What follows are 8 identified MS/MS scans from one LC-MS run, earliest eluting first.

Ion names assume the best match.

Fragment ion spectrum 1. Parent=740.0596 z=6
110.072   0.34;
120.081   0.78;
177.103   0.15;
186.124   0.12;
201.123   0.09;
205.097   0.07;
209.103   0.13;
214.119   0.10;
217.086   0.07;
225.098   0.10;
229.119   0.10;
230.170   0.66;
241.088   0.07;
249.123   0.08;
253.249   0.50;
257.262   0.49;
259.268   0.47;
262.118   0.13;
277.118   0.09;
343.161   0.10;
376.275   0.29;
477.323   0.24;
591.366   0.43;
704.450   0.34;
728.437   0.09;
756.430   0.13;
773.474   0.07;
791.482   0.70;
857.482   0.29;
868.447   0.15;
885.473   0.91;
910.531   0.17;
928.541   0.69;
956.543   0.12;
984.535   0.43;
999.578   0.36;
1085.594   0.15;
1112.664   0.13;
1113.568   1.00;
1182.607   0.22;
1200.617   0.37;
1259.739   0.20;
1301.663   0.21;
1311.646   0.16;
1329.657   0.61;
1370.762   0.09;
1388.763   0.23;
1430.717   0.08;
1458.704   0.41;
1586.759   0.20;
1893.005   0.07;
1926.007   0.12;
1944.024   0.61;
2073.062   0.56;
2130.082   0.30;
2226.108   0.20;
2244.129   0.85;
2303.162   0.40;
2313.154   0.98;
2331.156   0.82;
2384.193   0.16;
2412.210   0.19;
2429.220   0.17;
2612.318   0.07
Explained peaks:
376.275	y_1+ +K[TMT6plex]
477.323	y_2+ +T
591.366	y_3+ +N
704.450	y_4+ +L
791.482	y_5+ +S
928.541	y_6+ +H
999.578	y_7+ +A
1112.664	y_8+ +L
1259.739	y_9+ +F
1388.763	y_10+ +E
1893.005	y_15+
756.430	b_5+
885.473	b_6+ +E
984.535	b_7+ +V
1200.617	b_9+ +ES
1329.657	b_10+ +E
1458.704	b_11+ +E
1586.759	b_12+ +Q
1944.024	b_13+ +K[TMT6plex]
2073.062	b_14+ +E
2130.082	b_15+ +G
2244.129	b_16+ +N
2331.156	b_17+ +S
773.474	y_5-H2O+
910.531	y_6-H2O+
1370.762	y_10-H2O+
868.447	b_6-NH3+
1182.607	b_9-H2O+
1311.646	b_10-H2O+
1926.007	b_13-H2O+
2226.108	b_16-H2O+
2313.154	b_17-H2O+
2412.210	b_18-H2O+
2612.318	b_20-H2O+
728.437	a_5+
857.482	a_6+
956.543	a_7+
1301.663	a_10+
2303.162	a_17+
177.103	int. GF-CO
186.124	int. NV-CO
201.123	int. LS
205.097	int. GF
209.103	int. AH
214.119	int. NV
225.098	int. HS
229.119	int. EV
249.123	int. EF-CO
262.118	int. FN
277.118	int. EF
343.161	int. NVE
110.072	imm(H)
120.081	imm(F)
230.170	cleaved tag
Best candidate: [TMT6plex]-RGGQQEVESEEQK[TMT6plex]EGNSVLSGFNVEFLAHSLNTK[TMT6plex]
Estimated probability: 99%
Molecular formula: C183[13C]12H311N50[15N]3O64; Error: +2.6 ppm; Intensity explained: 84%; Residues whose order the peaks leave open: R1-Q5, E8-S9, V18-L19, S20-V24

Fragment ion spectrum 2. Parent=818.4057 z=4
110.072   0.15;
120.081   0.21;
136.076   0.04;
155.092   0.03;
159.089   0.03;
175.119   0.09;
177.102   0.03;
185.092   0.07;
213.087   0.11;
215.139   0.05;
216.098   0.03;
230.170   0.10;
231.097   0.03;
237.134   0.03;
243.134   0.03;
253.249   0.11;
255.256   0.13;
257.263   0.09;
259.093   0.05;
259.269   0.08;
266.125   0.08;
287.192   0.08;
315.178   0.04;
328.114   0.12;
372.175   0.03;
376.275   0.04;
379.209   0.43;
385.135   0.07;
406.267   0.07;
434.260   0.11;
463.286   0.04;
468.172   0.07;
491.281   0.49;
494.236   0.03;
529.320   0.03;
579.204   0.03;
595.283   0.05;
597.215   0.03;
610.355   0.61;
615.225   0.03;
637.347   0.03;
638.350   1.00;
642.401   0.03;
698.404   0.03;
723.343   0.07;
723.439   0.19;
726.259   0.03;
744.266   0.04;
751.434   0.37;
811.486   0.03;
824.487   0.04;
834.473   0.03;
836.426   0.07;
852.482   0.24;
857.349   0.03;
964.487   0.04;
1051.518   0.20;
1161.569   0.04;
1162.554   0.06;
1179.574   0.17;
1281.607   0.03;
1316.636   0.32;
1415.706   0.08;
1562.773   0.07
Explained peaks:
175.119	y_1+ +R
379.209	y_3+ +GF
494.236	y_4+ +D
595.283	y_5+ +T
723.343	y_6+ +Q
836.426	y_7+ +I
964.487	y_8+ +Q
1051.518	y_9+ +S
1316.636	y_11+ +HQ
1415.706	y_12+ +V
1562.773	y_13+ +F
287.192	b_1+ +[TMT6plex]-G
434.260	b_2+ +F
491.281	b_3+ +G
638.350	b_4+ +F
751.434	b_5+ +I
852.482	b_6+ +T
1162.554	y_10-NH3+
834.473	b_6-H2O+
1161.569	b_9-H2O+
406.267	a_2+
463.286	a_3+
610.355	a_4+
723.439	a_5+
824.487	a_6+
185.092	int. PD-CO
213.087	int. PD
215.139	int. IT
216.098	int. QS
231.097	int. TE
237.134	int. VH
243.134	int. EL
259.093	int. EE
266.125	int. HQ
328.114	int. PDD
372.175	int. EEL
385.135	int. PDDG
615.225	int. PDDGTE
110.072	imm(H)
120.081	imm(F)
230.170	cleaved tag
Best candidate: [TMT6plex]-GFGFITPDDGTEELFVHQSQIQTDGFR
Estimated probability: 99%
Molecular formula: C144[13C]4H217N36[15N]O47; Error: +3.2 ppm; Intensity explained: 84%; Residues whose order the peaks leave open: P7-L14, H17-Q18, G25-F26

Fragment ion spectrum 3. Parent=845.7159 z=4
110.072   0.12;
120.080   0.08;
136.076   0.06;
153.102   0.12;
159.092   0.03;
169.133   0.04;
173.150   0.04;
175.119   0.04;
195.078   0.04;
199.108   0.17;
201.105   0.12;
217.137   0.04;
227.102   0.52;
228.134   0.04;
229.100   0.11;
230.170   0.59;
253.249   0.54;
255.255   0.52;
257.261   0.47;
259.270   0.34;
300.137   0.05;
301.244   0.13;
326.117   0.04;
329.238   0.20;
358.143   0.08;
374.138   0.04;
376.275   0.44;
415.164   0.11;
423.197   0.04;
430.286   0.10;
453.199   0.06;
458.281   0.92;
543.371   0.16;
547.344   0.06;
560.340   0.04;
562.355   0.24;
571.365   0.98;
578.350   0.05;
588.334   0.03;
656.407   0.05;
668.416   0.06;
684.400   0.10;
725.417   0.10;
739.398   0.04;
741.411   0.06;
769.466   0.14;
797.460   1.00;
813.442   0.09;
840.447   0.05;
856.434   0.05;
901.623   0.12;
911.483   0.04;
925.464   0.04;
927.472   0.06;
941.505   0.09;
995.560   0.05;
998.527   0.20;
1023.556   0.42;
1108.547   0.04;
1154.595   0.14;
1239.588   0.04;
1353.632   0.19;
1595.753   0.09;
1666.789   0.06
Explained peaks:
376.275	y_1+ +K[TMT6plex]
901.623	y_4+ +PAK[TMT6plex]
1108.547	b_7+
1239.588	b_8+ +M
1353.632	b_9+ +N
1595.753	b_11+ +IE
1666.789	b_12+ +A
927.472	b_6-H2O+
136.076	imm(Y)
230.170	cleaved tag
Best candidate: [TMT6plex]-TDREDVYMNIEAALTDLIGEPAK[TMT6plex]K[TMT6plex]
Estimated probability: 90%
Molecular formula: C140[13C]12H250N33[15N]3O47S; Error: +0.9 ppm; Intensity explained: 15%; Residues whose order the peaks leave open: T1-Y7, I10-E11, A13-E20, P21-K23

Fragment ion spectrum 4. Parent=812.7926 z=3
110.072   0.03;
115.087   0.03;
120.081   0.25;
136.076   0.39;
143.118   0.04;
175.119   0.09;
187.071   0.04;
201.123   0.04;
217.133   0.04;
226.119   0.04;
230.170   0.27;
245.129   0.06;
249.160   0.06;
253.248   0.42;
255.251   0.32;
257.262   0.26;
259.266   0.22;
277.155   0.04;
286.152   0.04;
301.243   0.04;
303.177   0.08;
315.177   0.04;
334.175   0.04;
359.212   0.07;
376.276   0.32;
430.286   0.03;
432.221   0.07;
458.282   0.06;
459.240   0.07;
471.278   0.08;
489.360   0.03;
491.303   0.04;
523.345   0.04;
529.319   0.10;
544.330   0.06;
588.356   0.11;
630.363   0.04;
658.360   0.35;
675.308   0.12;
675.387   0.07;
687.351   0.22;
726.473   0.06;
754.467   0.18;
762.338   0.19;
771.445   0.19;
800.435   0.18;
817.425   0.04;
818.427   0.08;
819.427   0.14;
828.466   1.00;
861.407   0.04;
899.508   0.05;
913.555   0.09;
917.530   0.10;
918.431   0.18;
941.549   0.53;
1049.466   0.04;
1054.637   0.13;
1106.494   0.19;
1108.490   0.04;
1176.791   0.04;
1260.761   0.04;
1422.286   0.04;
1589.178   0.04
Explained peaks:
376.276	y_1+ +K[TMT6plex]
491.303	y_2+ +D
588.356	y_3+ +P
675.387	y_4+ +S
430.286	b_2+ +[TMT6plex]-VT
544.330	b_4+ +GG
754.467	b_6+ +PL
917.530	b_7+ +Y
771.445	y_5-NH3+
301.243	a_1+
726.473	a_6+
120.081	imm(F)
136.076	imm(Y)
230.170	cleaved tag
Best candidate: [TMT6plex]-VTGGPLYFGDGLELLSPDK[TMT6plex]
Estimated probability: 90%
Molecular formula: C107[13C]8H180N22[15N]2O33; Error: +8.4 ppm; Intensity explained: 25%; Residues whose order the peaks leave open: V1-T2, P5-L6, F8-L15
Likely co-fragmented peptide: [TMT6plex]-EVAELGLLYLGMGVSGGEEGAR (3+), giving y_1+ 175.119, y_3+ 303.177, y_4+ 432.221, b_2+ 458.282, b_3+ 529.319, b_4+ 658.360, y_7+ 675.308, y_8+ 762.338, b_6+ 828.466, y_9+ 861.407, y_10+ 918.431, b_7+ 941.549, y_11+ 1049.466, b_8+ 1054.637, y_12+ 1106.494

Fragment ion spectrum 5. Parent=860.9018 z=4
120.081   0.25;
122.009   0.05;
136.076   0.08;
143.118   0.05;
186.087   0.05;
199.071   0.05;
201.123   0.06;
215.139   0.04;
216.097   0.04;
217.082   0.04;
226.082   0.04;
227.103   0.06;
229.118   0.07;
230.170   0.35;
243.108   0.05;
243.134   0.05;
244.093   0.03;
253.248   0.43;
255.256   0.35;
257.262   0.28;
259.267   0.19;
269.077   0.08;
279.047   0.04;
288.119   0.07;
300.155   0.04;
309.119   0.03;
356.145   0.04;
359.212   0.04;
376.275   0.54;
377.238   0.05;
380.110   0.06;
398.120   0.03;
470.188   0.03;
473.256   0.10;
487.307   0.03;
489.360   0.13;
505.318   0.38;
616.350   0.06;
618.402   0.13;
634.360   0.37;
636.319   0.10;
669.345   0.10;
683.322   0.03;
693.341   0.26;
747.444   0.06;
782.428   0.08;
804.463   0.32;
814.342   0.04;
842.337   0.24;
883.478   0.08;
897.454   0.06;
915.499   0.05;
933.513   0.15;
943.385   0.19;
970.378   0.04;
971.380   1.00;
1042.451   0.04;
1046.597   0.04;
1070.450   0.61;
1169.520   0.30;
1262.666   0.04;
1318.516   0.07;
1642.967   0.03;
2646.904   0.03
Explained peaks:
376.275	y_1+ +K[+229.1629]
505.318	y_2+ +E
634.360	y_3+ +E
747.444	y_4+ +L
804.463	y_5+ +G
933.513	y_6+ +E
1046.597	y_7+ +L
1262.666	y_9+ +SE
359.212	b_1+ +[+229.1629]-E
473.256	b_2+ +N
636.319	b_3+ +Y
693.341	b_4+ +G
842.337	b_5+ +C[+45.9877]
971.380	b_6+ +E
1070.450	b_7+ +V
1169.520	b_8+ +V
1318.516	b_9+ +C[+45.9877]
487.307	y_2-H2O+
616.350	y_3-H2O+
915.499	y_6-H2O+
814.342	a_5+
943.385	a_6+
1042.451	a_7+
186.087	int. GQ
199.071	int. SE-H2O
201.123	int. EV-CO
215.139	int. EL-CO
216.097	int. GAS
217.082	int. SE
229.118	int. EV
243.108	int. GQG
243.134	int. EL
279.047	int. C[+45.9877]E
288.119	int. TAD
300.155	int. ADL
380.110	int. C[+45.9877]FT-H2O
398.120	int. C[+45.9877]FT
120.081	imm(F)
136.076	imm(Y)
230.170	cleaved tag
Best candidate: [+229.1629]-ENYGC[+45.9877]EVVC[+45.9877]FTADLGQGASELEGLEEK[+229.1629]
Estimated probability: 90%

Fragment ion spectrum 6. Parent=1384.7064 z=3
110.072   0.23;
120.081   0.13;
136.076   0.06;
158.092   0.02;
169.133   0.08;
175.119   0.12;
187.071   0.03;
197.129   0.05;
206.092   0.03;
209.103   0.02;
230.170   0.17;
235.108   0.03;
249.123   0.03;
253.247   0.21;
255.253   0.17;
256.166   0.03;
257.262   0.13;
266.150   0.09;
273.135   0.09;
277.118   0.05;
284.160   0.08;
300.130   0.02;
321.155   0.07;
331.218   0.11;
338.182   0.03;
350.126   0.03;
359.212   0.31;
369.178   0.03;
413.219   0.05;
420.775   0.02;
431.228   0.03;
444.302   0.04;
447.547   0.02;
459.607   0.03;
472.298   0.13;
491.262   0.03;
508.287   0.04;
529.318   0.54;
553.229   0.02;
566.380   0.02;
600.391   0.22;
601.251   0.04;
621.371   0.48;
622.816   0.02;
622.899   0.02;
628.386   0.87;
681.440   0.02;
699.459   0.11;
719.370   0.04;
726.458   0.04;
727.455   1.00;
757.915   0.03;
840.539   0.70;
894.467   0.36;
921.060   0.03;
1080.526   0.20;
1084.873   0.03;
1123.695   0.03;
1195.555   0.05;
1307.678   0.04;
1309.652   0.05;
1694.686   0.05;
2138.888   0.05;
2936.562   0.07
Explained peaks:
175.119	y_1+ +R
338.182	y_2+ +Y
508.287	y_4+ +GI
621.371	y_5+ +L
894.467	y_8+ +GTD
1080.526	y_10+ +AD
1195.555	y_11+ +D
359.212	b_1+ +[TMT6plex]-E
472.298	b_2+ +L
529.318	b_3+ +G
628.386	b_4+ +V
727.455	b_5+ +V
840.539	b_6+ +I
1123.695	b_9+ +PVS
158.092	y_1-NH3+
321.155	y_2-NH3+
491.262	y_4-NH3+
719.370	y_6-NH3+
331.218	a_1+
444.302	a_2+
600.391	a_4+
699.459	a_5+
169.133	int. PV-CO
187.071	int. DA
197.129	int. PV
209.103	int. AH
235.108	int. SF
249.123	int. FE-CO
256.166	int. GVV
266.150	int. PVS-H2O
277.118	int. FE
284.160	int. PVS
300.130	int. ANN
431.228	int. PVSF
553.229	int. FFEE
110.072	imm(H)
120.081	imm(F)
136.076	imm(Y)
230.170	cleaved tag
Best candidate: [TMT6plex]-ELGVVIPVSFFEEANNAHYNSIAIIDADGTDLGIYR
Estimated probability: 90%
Molecular formula: C185[13C]4H288N45[15N]O59; Error: -1.9 ppm; Intensity explained: 83%; Residues whose order the peaks leave open: P7-S9, F10-I25, A27-D28, G29-D31, G33-I34

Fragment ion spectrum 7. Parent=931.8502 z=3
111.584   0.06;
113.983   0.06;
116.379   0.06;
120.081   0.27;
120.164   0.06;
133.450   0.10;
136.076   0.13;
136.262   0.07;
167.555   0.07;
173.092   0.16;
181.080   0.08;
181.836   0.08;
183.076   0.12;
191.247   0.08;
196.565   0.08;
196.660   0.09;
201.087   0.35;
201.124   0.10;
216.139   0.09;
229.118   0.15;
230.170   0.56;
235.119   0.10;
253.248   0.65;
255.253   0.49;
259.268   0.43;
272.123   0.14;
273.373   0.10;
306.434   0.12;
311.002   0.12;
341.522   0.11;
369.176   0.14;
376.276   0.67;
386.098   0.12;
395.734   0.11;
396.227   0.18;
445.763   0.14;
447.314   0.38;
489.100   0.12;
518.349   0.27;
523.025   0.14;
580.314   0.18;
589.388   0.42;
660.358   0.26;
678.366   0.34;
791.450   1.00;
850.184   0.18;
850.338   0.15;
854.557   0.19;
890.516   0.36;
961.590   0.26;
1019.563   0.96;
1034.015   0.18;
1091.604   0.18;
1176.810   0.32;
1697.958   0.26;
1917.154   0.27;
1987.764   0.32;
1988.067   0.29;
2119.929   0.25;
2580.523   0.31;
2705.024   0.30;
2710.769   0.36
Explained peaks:
376.276	y_1+ +K[TMT6plex]
447.314	y_2+ +A
518.349	y_3+ +A
589.388	y_4+ +A
961.590	y_8+
678.366	b_4+
791.450	b_5+ +L
890.516	b_6+ +V
1019.563	b_7+ +E
660.358	b_4-H2O+
272.123	int. AAE
136.076	imm(Y)
230.170	cleaved tag
Best candidate: [TMT6plex]-GVEYLVEASAAEAEAISATLAAAK[TMT6plex]
Estimated probability: 90%
Molecular formula: C118[13C]8H207N27[15N]2O41; Error: +2.7 ppm; Intensity explained: 39%; Residues whose order the peaks leave open: G1-Y4, A8-I16, S17-L20

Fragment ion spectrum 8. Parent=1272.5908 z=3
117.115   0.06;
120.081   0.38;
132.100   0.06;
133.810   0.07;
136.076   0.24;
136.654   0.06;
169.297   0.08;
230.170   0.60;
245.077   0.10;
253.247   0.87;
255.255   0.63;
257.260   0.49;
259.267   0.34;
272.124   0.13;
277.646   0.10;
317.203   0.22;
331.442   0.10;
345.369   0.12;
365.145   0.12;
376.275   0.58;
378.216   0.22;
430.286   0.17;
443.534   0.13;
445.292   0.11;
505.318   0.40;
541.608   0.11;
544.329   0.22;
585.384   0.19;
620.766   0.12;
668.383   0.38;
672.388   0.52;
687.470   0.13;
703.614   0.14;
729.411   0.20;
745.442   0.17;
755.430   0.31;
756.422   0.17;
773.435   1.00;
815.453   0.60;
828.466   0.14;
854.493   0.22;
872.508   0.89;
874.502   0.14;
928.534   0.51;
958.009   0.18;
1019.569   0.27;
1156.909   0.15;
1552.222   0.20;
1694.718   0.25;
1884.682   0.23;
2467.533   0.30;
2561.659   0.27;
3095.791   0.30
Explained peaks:
376.275	y_1+ +K[+229.1629]
505.318	y_2+ +E
668.383	y_3+ +Y
815.453	y_4+ +F
928.534	y_5+ +I
317.203	b_1+ +[+229.1629]-S
430.286	b_2+ +L
544.329	b_3+ +N
672.388	b_4+ +Q
773.435	b_5+ +T
872.508	b_6+ +V
1019.569	b_7+ +F
755.430	b_5-H2O+
854.493	b_6-H2O+
745.442	a_5+
245.077	int. DE
272.124	int. GVD
365.145	int. GSYG
120.081	imm(F)
136.076	imm(Y)
230.170	cleaved tag
Best candidate: [+229.1629]-SLNQTVFGSYGVDC[+45.9877]SFDTDNDEAFIFYEK[+229.1629]
Estimated probability: 90%

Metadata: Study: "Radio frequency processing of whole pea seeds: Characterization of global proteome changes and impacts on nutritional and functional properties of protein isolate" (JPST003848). Derived from Lathyrus oleraceus subsp. oleraceus. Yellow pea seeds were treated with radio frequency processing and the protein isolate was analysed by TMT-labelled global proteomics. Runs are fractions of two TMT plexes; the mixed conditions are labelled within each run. Recorded for this sample: material: seed protein isolate. The protease here was trypsin. Instrument for these spectra: Q Exactive.